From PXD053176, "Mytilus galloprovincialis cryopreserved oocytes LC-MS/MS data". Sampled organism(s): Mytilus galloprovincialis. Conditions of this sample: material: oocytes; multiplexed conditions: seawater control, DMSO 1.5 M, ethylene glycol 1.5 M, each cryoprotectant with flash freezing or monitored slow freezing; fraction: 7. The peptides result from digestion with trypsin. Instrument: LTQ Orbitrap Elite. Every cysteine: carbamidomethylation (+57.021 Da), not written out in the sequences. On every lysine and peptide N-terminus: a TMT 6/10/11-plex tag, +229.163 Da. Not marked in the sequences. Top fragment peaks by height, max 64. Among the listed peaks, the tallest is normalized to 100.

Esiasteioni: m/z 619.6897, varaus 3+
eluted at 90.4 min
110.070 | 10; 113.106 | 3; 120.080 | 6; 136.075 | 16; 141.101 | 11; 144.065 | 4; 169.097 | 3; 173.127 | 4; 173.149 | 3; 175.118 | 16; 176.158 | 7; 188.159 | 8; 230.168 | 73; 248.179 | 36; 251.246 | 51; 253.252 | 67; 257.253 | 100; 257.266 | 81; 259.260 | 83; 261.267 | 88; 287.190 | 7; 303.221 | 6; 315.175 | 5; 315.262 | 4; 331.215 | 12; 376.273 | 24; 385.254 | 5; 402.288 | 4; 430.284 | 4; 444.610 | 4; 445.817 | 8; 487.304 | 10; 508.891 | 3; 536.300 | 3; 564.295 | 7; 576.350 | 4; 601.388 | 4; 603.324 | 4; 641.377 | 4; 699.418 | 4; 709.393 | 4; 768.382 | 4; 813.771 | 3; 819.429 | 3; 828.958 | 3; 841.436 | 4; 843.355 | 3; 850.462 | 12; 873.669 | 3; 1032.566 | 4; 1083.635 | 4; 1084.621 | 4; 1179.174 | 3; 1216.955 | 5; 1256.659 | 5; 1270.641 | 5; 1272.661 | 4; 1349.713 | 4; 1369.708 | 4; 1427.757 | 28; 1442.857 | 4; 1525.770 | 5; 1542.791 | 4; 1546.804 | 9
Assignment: TVGPGSYTKIGYR (confidence 0.90)
Modified residues: only the fixed ones
Chemical formula: C79[13C]8H139N19[15N]2O23
Calculated monoisotopic mass: 1856.0562 Da
Precursor mass error: -4.8 ppm
Backbone bonds with an ion: 5 of 12
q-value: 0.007
Source protein: Uncharacterized protein (MGAL_10B011962, A0A8B6DBQ6)
Fragment matches:
* 136.08 = imm. Y
* 175.12 = y1
* 230.17 = cleaved tag
* 303.22 = a1
* 331.22 = b1
* 402.29 = a2
* 430.28 = b2
* 487.30 = b3
* 641.38 = b5